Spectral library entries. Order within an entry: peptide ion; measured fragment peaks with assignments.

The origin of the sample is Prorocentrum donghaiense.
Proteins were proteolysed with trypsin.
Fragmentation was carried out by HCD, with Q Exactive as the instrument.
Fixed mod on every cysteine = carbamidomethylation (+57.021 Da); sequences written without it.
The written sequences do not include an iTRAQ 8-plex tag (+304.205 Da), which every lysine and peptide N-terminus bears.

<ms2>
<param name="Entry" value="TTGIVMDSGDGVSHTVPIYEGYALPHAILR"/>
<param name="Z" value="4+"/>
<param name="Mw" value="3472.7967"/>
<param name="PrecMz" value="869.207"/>
<mzs>102.055 104.053 110.071 136.076 143.100 145.100 145.109 147.109 157.133 166.061 175.119 183.149 193.095 201.183 203.183 207.126 209.103 211.144 219.193 221.090 225.098 235.120 239.113 247.074 265.117 271.177 288.203 292.129 293.112 305.194 306.155 308.134 310.186 322.187 326.147 332.124 346.143 350.134 353.721 362.229 374.208 388.248 388.743 401.286 406.256 407.205 410.263 419.240 472.324 503.250 507.305 532.328 546.312 560.268 564.326 609.381 649.413 676.406 677.409 689.411 695.337 706.434 723.318 776.477 794.372 819.517 822.390 831.406 840.386 859.428 859.920 872.924 881.930 890.555 907.516 908.463 909.454 917.469 922.460 931.464 979.993 1022.540 1027.526 1036.532 1053.620 1109.574 1110.639 1118.571 1183.083 1211.098 1212.079 1239.686 1281.625 1338.659 1339.627 1402.743 1437.700 1506.732 1524.747 1612.882</mzs>
<intensities>4.2 6.3 29.4 100.0 2.7 2.3 2.6 2.7 2.5 6.1 15.0 13.5 5.3 5.7 2.6 3.7 3.7 12.2 3.4 4.8 5.4 20.3 3.1 2.7 4.0 2.6 5.2 4.8 8.9 16.7 7.5 5.5 4.0 2.5 4.2 2.3 2.8 10.2 21.4 3.7 5.1 5.1 2.5 5.4 7.9 4.1 3.8 6.2 19.3 4.5 4.3 4.0 3.6 5.0 19.4 11.7 8.0 2.2 28.8 6.9 2.8 98.9 2.6 21.6 2.7 16.6 5.5 4.7 2.3 2.5 6.8 16.8 13.1 20.0 4.3 4.2 5.8 2.6 18.8 17.4 3.1 11.2 2.7 11.3 6.1 2.9 16.1 2.5 2.3 5.0 4.1 7.8 6.2 4.0 2.3 6.0 4.3 2.6 3.2 11.5</intensities>
<annotation>"imm(E)" "imm(M)" "imm(H)" "imm(Y)" "" "" "" "" "" "" "y1" "int PI-CO" "int GY-CO" "" "" "" "int HA" "int PI" "" "int GY" "int SH" "int PH" "int HT" "int MD" "int YE-CO" "y2-NH3" "y2" "int GYA" "int YE" "y5++" "int PHA" "int SHT-H2O" "" "int HAI" "int SHT" "int YEG-H2O" "int VMD" "int YEG" "y6++" "" "int PIY" "" "" "y3" "b1" "" "y7++" "int ALPH" "y4" "int PIYE" "b2" "" "b3-H2O" "int PIYEG" "b3" "y5" "a4" "" "b4" "y6-NH3" "" "y6" "" "b5" "" "y7" "" "b14++" "" "" "" "b15-H2O++" "b15++" "y8" "b6" "" "" "" "b16-H2O++" "b16++" "b17++" "b7" "b18-H2O++" "b18++" "y9" "b8" "y10" "" "" "b21++" "" "y11" "b10" "b11" "" "y12" "" "b13-H2O" "b13" "y14"</annotation>
</ms2>
Confidence: secure

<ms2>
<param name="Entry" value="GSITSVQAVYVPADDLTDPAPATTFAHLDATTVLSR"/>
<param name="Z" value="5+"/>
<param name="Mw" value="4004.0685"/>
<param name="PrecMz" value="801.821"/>
<mzs>101.071 110.071 136.076 141.093 141.102 143.101 159.092 159.113 166.101 169.097 169.133 171.076 175.119 185.092 187.107 200.103 201.123 201.182 213.087 219.193 228.134 235.144 252.134 262.151 263.137 270.144 284.124 299.171 302.097 305.210 334.176 353.180 357.707 362.229 366.711 371.191 375.236 381.137 399.150 416.246 418.294 420.231 425.250 431.249 449.262 451.314 474.303 484.239 489.282 498.214 512.236 524.800 556.803 562.347 567.971 571.283 574.333 589.298 595.270 645.385 663.394 710.297 714.410 726.362 728.308 729.302 732.418 747.435 748.425 750.426 766.905 831.479 839.433 841.941 849.494 850.947 862.463 867.466 886.465 894.443 934.992 975.542 977.556 993.012 1044.540 1048.593 1050.557 1112.610 1147.642 1183.641 1310.717 1330.708 1409.792 1410.778 1431.747 1515.319 1532.777 1700.885 1823.861 1868.948</mzs>
<intensities>16.9 41.4 84.1 7.0 87.6 19.5 6.7 6.5 6.2 75.9 7.8 7.1 29.0 12.6 6.3 20.7 5.5 28.0 6.9 22.9 15.8 23.9 14.3 7.1 7.7 17.7 58.6 7.6 5.4 15.8 7.8 6.1 41.7 5.5 31.4 5.8 8.0 7.9 100.0 47.8 7.6 6.3 19.2 7.5 35.4 29.9 5.4 28.1 29.0 5.8 25.6 92.9 6.9 24.1 15.3 6.0 16.3 7.8 18.8 9.0 27.7 22.8 6.3 8.1 39.2 7.6 68.8 37.5 15.9 48.6 15.5 17.1 8.2 8.7 34.6 69.0 50.2 5.8 14.7 6.0 49.7 40.1 43.0 6.1 5.3 41.4 17.5 39.5 18.8 22.5 14.4 8.5 12.9 8.6 13.7 5.4 6.5 15.5 5.6 7.5</intensities>
<annotation>"imm(Q)" "imm(H)" "imm(Y)" "" "int PA-CO" "" "" "int SV-CO" "" "int PA" "" "" "y1" "int DP-CO" "int SV" "int QA" "int SI" "" "int DP" "" "int VQ" "int VY-CO" "int PAT-H2O" "y2" "int VY" "int PAT" "int PAD" "int VQA" "int ADD" "intact tag" "int AVY" "" "" "b1" "" "int PATT" "y3" "" "int PADD" "" "" "" "" "b2-H2O" "b2" "" "y4" "" "" "" "int PADDL" "" "y10++" "b3" "" "" "" "int PATTFA" "" "b4-H2O" "b4" "" "" "" "" "" "b5-H2O" "y7" "" "b5" "y14++" "b6-H2O" "" "y16-H2O++" "b6" "y16++" "y8" "" "y17++" "" "y18++" "y9" "b7" "" "" "b8" "" "y10" "b9" "y11" "b10" "y12" "b11" "" "y13" "" "y14" "y16" "" "y18"</annotation>
</ms2>
Confidence: secure

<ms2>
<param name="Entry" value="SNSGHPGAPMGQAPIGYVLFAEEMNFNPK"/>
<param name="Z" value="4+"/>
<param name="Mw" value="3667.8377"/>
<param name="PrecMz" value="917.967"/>
<mzs>102.055 103.054 104.053 110.071 136.075 139.086 141.093 141.102 143.100 145.100 145.109 147.109 149.117 159.091 159.103 161.110 163.110 175.119 183.149 191.118 193.097 201.087 201.105 201.183 203.183 205.189 211.143 219.113 219.193 221.091 221.193 223.199 226.118 233.165 234.124 241.081 246.091 255.084 259.092 261.159 262.118 268.165 274.687 305.210 314.682 320.160 330.130 348.154 394.202 403.234 414.181 431.229 451.314 461.299 471.239 485.217 499.575 506.756 530.294 547.363 548.367 588.630 593.312 620.808 642.982 645.385 649.310 650.331 657.831 662.407 699.347 710.329 713.343 734.864 740.354 748.361 748.861 759.403 787.394 797.383 809.479 840.441 853.927 882.441 923.527 941.465 949.981 963.971 977.488 984.509 1012.506 1013.504 1054.568 1061.522 1070.047 1071.068 1240.594 1383.703 1418.706 1496.711</mzs>
<intensities>6.2 2.4 9.2 10.8 52.2 2.4 7.9 6.0 9.4 5.2 6.5 6.0 4.1 3.9 2.7 4.3 3.9 2.6 21.7 4.9 4.4 11.2 4.2 26.9 11.9 4.7 8.9 8.6 20.2 2.5 9.8 2.5 2.3 4.6 4.8 4.2 5.3 13.1 9.6 5.6 4.7 20.7 6.4 13.3 2.4 5.1 4.6 5.6 5.0 10.2 2.5 10.1 31.6 2.3 5.9 5.6 9.1 14.0 5.8 5.0 100.0 6.0 2.5 4.4 4.0 4.9 7.9 4.9 4.3 16.1 4.4 5.0 32.5 5.6 4.7 2.4 90.6 9.1 40.3 4.7 11.1 2.4 18.0 48.1 10.2 2.4 10.7 36.4 2.5 4.1 17.1 36.2 6.7 2.4 11.4 9.1 2.4 4.1 4.0 7.8</intensities>
<annotation>"imm(E)" "" "imm(M)" "imm(H)" "imm(Y)" "" "" "" "" "" "" "" "" "" "" "" "" "" "int PI-CO" "int FA-CO" "int GY-CO" "int AE" "" "" "" "" "int PI" "int FA" "" "int GY" "" "" "int PGA" "int LF-CO" "int NF-CO" "int EE-H2O" "int MN" "" "int EE" "int LF" "int NF" "int PIG" "y2++" "intact tag" "" "int GYV" "int AEE" "int FAE" "b5++" "" "int PMGQ" "int PIGY" "y1" "" "b7++" "int PMGQA" "" "b8++" "int PIGYV" "" "y2" "" "b3" "b10++" "" "y3-NH3" "b11++" "b4" "" "y3" "" "" "b12++" "" "b13-NH3++" "" "b13++" "a5" "b5" "b14++" "y4" "" "b15++" "b16++" "y5" "b7" "" "b17++" "" "a8" "b8" "b18++" "y6" "b19-NH3++" "b19++" "" "b10" "y9" "" "b13"</annotation>
</ms2>
Confidence: secure

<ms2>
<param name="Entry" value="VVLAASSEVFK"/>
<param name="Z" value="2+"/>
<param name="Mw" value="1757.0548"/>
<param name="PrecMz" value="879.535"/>
<mzs>101.072 102.056 103.089 104.054 105.096 110.072 112.088 127.087 129.103 130.066 133.043 136.076 139.087 141.093 141.102 143.082 143.100 143.109 145.100 145.111 147.109 149.117 157.097 159.077 159.092 159.104 160.088 161.110 162.095 163.098 163.111 165.118 166.101 169.097 172.125 174.132 175.119 187.089 188.111 201.124 201.184 203.184 205.190 212.103 213.160 216.098 219.194 221.194 223.201 235.143 246.158 255.087 259.094 304.226 305.209 323.220 362.233 369.178 376.242 376.284 404.278 418.296 419.249 434.251 451.317 467.266 499.103 503.349 504.346 532.338 548.372 549.364 598.384 616.425 645.422 659.388 687.464 697.461 758.503 806.910 826.482 845.526 859.520 892.506 922.517 1000.563 1001.563 1043.626 1058.568 1061.622 1071.583 1142.638 1160.685 1189.591 1256.695 1354.788 1453.839 1454.875 1455.842 1456.747</mzs>
<intensities>11.4 3.5 3.4 6.2 3.6 64.1 4.1 9.7 5.7 10.2 8.3 51.6 13.6 27.5 21.3 3.8 36.8 7.2 30.4 23.4 45.7 14.4 4.7 4.7 19.9 13.5 11.4 19.5 4.8 13.9 18.3 10.8 19.0 3.3 4.5 24.7 35.0 3.6 3.7 5.3 97.3 34.0 20.9 3.7 4.0 3.4 62.2 28.0 16.0 4.2 3.6 3.7 10.1 11.8 36.0 16.5 10.7 3.8 3.5 14.9 100.0 13.6 4.6 4.3 57.0 3.4 3.4 44.8 5.6 14.8 36.4 3.8 15.4 18.0 13.3 3.7 15.1 3.7 12.2 3.4 3.8 4.2 4.6 3.4 5.2 3.6 3.9 4.0 4.4 3.6 9.6 10.5 4.3 3.9 3.7 5.0 10.5 4.0 3.6 4.6</intensities>
<annotation>"" "imm(E)" "" "" "" "" "" "" "" "" "" "" "" "" "" "" "" "" "" "" "" "" "" "" "" "" "" "" "" "" "" "" "" "" "" "" "" "" "" "" "" "" "" "" "" "" "" "" "" "" "" "" "" "" "intact tag" "" "" "" "" "a1" "b1" "" "" "" "y1" "" "" "b2" "" "" "" "" "y2" "b3" "" "" "b4" "y3" "b5" "" "y4" "b6" "" "" "" "y6" "y6 M+1" "" "" "b8" "y7" "y8" "b9" "" "" "y10" "" "" "" ""</annotation>
</ms2>
Confidence: secure

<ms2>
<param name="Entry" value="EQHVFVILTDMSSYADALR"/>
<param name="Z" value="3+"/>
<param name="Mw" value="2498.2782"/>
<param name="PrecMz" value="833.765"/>
<mzs>104.053 110.072 110.079 112.088 129.064 136.075 136.619 145.100 158.092 171.076 175.119 185.165 199.181 217.081 219.081 219.150 221.192 237.134 247.144 258.108 271.176 320.121 328.192 330.167 336.190 341.183 349.687 350.144 350.188 350.233 359.240 360.239 385.725 399.220 399.723 406.257 423.179 434.252 451.277 457.241 458.760 459.259 472.758 473.257 475.277 481.190 508.793 522.291 522.708 522.790 534.315 545.303 561.308 562.310 565.334 579.334 671.372 677.894 699.369 702.387 708.367 743.914 770.433 795.398 797.421 798.438 882.432 945.505 1013.473 1044.572 1128.501 1157.658 1212.521 1229.546 1324.636 1342.638 1437.689 1455.706 1458.691 1554.790 1702.837 2286.966 2304.031</mzs>
<intensities>4.7 57.8 1.9 1.2 1.0 1.8 1.0 1.2 5.0 1.3 21.4 1.3 1.5 1.4 1.8 7.0 1.2 1.2 8.1 1.2 1.1 1.3 1.8 1.6 19.5 1.9 7.0 1.7 100.0 1.3 36.0 6.6 10.4 6.6 99.8 1.1 1.2 15.8 1.2 1.8 1.3 12.0 4.9 84.2 1.2 1.1 12.1 3.8 1.4 51.5 4.0 7.0 3.5 45.6 2.2 5.4 7.3 1.3 35.1 1.0 6.2 1.5 3.3 11.7 1.1 11.9 18.5 8.4 21.2 8.4 16.0 1.7 1.2 27.4 1.7 16.9 1.4 10.3 1.4 1.7 4.2 1.3 1.3</intensities>
<annotation>"imm(M)" "imm(H)" "" "imm(R-NH3)" "" "imm(Y)" "" "" "y1-NH3" "" "y1" "" "" "int TD" "int MS" "int VF-CO" "" "int HV" "int VF" "int ADA" "y2-NH3" "" "" "int LTD" "" "b3-H2O++" "" "" "b3++" "" "y3" "" "" "" "b4++" "a1" "" "b1" "" "y4-NH3" "" "" "" "b5++" "" "" "" "" "" "b6++" "a2" "y5" "" "b2" "" "b7++" "a3" "b9-NH3++" "b3" "" "y6" "b10++" "" "y7" "" "b4" "y8" "b5" "y9" "b6" "y10" "b7" "y11-NH3" "y11" "" "y12" "y13-H2O" "y13" "" "y14" "" "" ""</annotation>
</ms2>
Confidence: secure

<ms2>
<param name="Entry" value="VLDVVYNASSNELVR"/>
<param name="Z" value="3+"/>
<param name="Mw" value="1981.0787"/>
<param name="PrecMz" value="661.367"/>
<mzs>102.055 104.053 110.072 112.087 136.076 141.065 141.093 141.102 143.100 143.118 145.100 145.110 147.043 147.109 153.109 158.092 159.091 166.101 175.119 181.097 186.087 187.108 199.107 201.182 202.082 203.184 219.192 229.117 233.091 235.143 244.092 274.187 278.113 282.179 303.175 305.209 316.696 328.185 331.125 349.149 366.233 376.282 387.273 391.165 403.275 404.278 418.156 451.317 489.371 503.348 516.311 517.365 560.368 589.842 630.357 631.380 632.388 679.597 699.373 703.459 714.349 717.387 730.464 731.456 788.473 804.419 829.514 830.524 875.456 885.444 972.470 989.500 993.584 1000.456 1135.534 1152.564 1532.200 1841.614</mzs>
<intensities>1.0 1.8 1.1 1.8 85.0 1.5 1.9 1.8 3.6 1.2 3.6 2.8 1.5 3.8 3.3 8.0 1.4 1.2 28.0 1.8 5.5 1.5 1.1 4.5 2.2 1.8 5.0 4.8 6.4 3.6 4.0 4.5 12.0 1.3 1.4 7.9 1.6 1.6 3.3 2.0 3.4 5.1 7.4 1.4 1.5 37.7 2.1 3.6 1.4 1.7 3.4 9.3 1.2 1.2 6.3 5.0 100.0 1.1 1.5 6.2 6.8 14.2 1.5 46.3 1.7 31.3 1.2 29.4 19.1 1.2 5.5 21.5 3.4 1.6 8.3 16.2 1.1 1.2</intensities>
<annotation>"imm(E)" "" "" "imm(R-NH3)" "imm(Y)" "" "" "" "" "" "" "" "" "" "" "y1-NH3" "" "" "y1" "" "int NA" "" "" "" "int SN" "" "" "int LD" "" "" "int NE" "y2" "int YN" "" "" "intact tag" "" "int LDV" "int SNE" "int YNA" "" "a1" "y3" "" "" "b1" "int SSNE" "" "a2" "" "y4" "b2" "" "" "y5" "" "b3" "" "y6-H2O" "" "" "y6" "" "b4" "" "y7" "" "b5" "y8" "" "y9-NH3" "y9" "b6" "" "y10-NH3" "y10" "" ""</annotation>
</ms2>
Confidence: secure